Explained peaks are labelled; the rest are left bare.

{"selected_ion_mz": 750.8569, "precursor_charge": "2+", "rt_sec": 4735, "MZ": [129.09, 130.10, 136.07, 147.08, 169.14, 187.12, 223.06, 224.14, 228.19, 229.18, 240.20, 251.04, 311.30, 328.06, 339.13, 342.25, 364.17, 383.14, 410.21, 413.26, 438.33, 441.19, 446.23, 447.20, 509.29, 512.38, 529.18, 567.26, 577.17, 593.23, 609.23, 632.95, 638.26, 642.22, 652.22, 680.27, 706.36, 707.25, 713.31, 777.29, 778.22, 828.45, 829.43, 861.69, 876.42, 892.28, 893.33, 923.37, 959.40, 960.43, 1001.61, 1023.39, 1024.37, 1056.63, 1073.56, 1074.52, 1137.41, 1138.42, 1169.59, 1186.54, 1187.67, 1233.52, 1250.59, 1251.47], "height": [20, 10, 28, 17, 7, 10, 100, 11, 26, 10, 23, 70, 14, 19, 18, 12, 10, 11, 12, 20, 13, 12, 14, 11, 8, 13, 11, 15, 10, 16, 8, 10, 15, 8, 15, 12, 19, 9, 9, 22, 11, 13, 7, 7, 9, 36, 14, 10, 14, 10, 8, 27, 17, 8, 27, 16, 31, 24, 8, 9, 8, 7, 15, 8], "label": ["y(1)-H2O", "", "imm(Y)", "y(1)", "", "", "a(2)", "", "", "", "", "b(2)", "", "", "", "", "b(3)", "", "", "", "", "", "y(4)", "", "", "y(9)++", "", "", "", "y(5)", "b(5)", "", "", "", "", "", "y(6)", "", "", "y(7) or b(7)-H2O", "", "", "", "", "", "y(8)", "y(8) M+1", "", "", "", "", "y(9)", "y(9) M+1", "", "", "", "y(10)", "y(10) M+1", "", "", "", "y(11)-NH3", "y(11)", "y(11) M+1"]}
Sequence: SYLNMDAIM(ox)DAIK - confident, 99%
Modifications: oxidation on M9
Molecular formula: C64H105N15O22S2
Calculated monoisotopic mass: 1499.7000 Da
Matched intensity: 49%
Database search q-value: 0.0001
Protein: Propionyl-CoA carboxylase alpha chain, mitochondrial (pcca.L, A0A1L8HH71)
Residues: 116-128
Precursor neutral mass: 1499.699 Da
Residues the ladder does not order: S1-Y2, D6-A7, D10-I12

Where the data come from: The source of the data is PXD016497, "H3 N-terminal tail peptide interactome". The sample was prepared from Xenopus laevis. Conditions of this sample: material: egg extract; extract: biotinylated H3.3 N-terminal tail peptide pull-down, streptavidin beads. Peptides were produced with trypsin as the protease. Measured on Orbitrap Fusion (HCD). Fragment masses are of low resolution, good to about 0.5 m/z.